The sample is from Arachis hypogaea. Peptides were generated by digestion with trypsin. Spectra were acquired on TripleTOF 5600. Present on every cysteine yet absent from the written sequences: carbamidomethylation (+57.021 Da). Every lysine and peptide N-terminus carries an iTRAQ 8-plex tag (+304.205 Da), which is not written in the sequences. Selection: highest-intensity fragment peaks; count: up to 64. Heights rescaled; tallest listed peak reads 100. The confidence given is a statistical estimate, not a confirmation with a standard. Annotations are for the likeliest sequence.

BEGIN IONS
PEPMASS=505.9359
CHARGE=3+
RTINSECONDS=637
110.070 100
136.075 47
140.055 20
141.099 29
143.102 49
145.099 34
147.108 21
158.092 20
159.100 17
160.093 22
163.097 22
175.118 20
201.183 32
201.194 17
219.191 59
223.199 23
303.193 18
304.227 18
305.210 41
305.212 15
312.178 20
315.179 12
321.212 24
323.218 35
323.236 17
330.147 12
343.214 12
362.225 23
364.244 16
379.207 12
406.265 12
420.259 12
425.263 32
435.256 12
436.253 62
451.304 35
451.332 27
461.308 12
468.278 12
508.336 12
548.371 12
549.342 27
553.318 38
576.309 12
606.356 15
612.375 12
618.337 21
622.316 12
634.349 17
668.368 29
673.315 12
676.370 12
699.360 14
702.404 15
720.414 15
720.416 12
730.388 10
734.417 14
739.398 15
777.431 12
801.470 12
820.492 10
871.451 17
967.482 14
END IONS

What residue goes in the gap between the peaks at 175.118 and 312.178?
Measured gap 137.060 versus residue mass 137.059: a match to histidine (H).

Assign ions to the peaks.
175.118 is y1 +R; 312.178 is y2 +H; 425.263 is y3 +I; 553.318 is y5 +GA; 739.398 is y7 +AD; 967.482 is y11; 436.253 is b1 +M; 549.342 is b2 +L; 606.356 is b3 +G; 720.414 is b5 +GG; 777.431 is b6 +G; 158.092 is y1-NH3; 702.404 is b5-H2O; 379.207 is int(GAIH); 110.070 is imm. H; 305.212 is whole tag

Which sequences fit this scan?
MLGGGGADGAIHR
Conf.: very high, 99%
Also possible: n/a

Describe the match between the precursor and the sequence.
The deviation from the calculated m/z of 505.9383 is -4.7 ppm.

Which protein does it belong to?
Protein kinase domain-containing protein (Ahy_A08g040816, A0A445C0Q3), residues 13 to 25 (not unique: other genes encoding it, 2).